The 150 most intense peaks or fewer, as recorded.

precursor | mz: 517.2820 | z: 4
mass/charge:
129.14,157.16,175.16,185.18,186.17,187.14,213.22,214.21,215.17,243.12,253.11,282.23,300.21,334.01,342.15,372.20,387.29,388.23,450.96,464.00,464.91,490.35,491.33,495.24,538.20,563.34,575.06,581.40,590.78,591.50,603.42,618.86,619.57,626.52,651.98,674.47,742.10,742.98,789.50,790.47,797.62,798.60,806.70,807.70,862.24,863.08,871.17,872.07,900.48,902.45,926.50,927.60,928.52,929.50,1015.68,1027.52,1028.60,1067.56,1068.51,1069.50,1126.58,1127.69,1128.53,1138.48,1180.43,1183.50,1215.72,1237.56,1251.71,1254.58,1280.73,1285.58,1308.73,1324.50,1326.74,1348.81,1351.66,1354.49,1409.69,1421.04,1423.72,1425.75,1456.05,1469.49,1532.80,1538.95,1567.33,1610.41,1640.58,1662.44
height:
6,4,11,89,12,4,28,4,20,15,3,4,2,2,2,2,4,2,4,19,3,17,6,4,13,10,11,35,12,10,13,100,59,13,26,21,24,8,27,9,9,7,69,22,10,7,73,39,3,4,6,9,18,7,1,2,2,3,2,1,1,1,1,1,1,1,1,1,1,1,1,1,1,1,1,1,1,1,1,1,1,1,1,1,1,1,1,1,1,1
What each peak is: y1 +R = 175.16, y3 +VI = 387.29, y4 +C = 490.35, y5 +L = 603.42, y6 +A = 674.47, y7 +D = 789.50, y8 +H = 926.50, y8++ = 464.00, y13++ = 742.10, y13+++ = 495.24, y14++ +E = 806.70, y14+++ = 538.20, y15++ +E = 871.17, y15+++ = 581.40, y16++ +I = 927.60, y16+++ = 618.86, y17+++ +V = 651.98, b2 +LV = 213.22, y1-H2O = 157.16, y14-H2O++ = 797.62, y15-H2O++ = 862.24, a2 = 185.18, y4 iso1 = 491.33, y7 iso1 = 790.47
Suggested sequence: LVIEEAERSIHDALCVIR
Conf.: almost certain
Alternatives: none
Mods: none
Formula: C89H152N26O28S
Precursor error: -0.1 ppm
Intensity explained: 65%
Backbone bonds with an ion: 12 of 17
Source protein: T-complex protein 1 subunit delta (Cct4, P80315)
Organism: Mus musculus
Precursor neutral mass: 2065.099 Da
Order not fixed by the main ion series: A6-I10, V16-I17

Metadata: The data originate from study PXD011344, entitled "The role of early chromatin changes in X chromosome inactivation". The sample originates from Mus musculus. Recorded for this sample: strain: TX1072 female embryonic stem cell line or derived clone; material: embryonic stem cell nuclear extract; extract: anti-FLAG immunoprecipitation, on-bead digest. The digesting enzyme was trypsin. Acquisition details: instrument Orbitrap Fusion, fragmentation HCD. MS2 resolution: low (0.5 m/z tolerance).